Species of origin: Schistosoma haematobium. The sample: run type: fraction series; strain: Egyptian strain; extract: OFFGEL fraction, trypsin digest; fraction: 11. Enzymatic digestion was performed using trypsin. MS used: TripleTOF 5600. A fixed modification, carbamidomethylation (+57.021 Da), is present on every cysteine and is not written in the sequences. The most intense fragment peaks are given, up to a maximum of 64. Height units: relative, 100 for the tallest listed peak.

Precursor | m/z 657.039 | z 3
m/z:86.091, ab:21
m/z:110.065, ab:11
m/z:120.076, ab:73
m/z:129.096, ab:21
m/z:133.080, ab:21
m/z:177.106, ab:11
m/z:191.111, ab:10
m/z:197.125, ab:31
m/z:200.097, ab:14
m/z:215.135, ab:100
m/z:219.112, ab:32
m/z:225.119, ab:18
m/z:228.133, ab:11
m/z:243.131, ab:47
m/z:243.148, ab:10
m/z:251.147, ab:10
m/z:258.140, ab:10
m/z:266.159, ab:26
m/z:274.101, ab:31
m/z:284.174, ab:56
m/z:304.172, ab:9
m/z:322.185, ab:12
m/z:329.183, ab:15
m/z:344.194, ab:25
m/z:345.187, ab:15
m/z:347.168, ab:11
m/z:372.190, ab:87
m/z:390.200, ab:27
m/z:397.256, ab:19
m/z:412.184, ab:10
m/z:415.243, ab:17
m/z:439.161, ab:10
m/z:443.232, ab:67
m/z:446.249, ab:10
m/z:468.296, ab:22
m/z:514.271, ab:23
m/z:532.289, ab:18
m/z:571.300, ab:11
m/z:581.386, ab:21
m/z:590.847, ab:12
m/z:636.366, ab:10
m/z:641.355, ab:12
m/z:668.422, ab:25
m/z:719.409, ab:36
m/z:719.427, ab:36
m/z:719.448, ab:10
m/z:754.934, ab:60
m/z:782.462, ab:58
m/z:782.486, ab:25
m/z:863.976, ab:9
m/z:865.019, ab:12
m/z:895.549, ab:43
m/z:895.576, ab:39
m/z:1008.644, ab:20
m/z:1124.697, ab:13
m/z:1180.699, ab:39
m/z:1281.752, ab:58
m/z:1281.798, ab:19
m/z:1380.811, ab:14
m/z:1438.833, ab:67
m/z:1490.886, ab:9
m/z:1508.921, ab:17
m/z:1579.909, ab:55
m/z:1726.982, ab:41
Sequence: ELFAAGVTGDLLNSLALHK [very strong, 99%]
Modified residues: none
Elemental formula: C89H145N23O27
Matched intensity: 59%
Protein match: Glucose-6-phosphate isomerase (MS3_00010312, A0A922LMY1)
Protein's organism: Schistosoma haematobium
Precursor neutral mass: 1968.095 Da
Stretches of unproven order: E1-L2, G9-D10, H18-K19
Annotation: 284.174 y2; 397.256 y3; 468.296 y4; 581.386 y5; 668.422 y6; 782.462 y7; 895.549 y8; 1008.644 y9; 1180.699 y11; 590.847 y11^2+; 1281.752 y12; 641.355 y12^2+; 1380.811 y13; 719.409 y14^2+; 754.934 y15^2+; 1579.909 y16; 1726.982 y17; 863.976 y17^2+; 243.131 b2; 390.200 b3; 532.289 b5; 225.119 b2-18; 372.190 b3-18; 443.232 b4-18; 514.271 b5-18; 571.300 b6-18; 215.135 a2; 329.183 int AGVT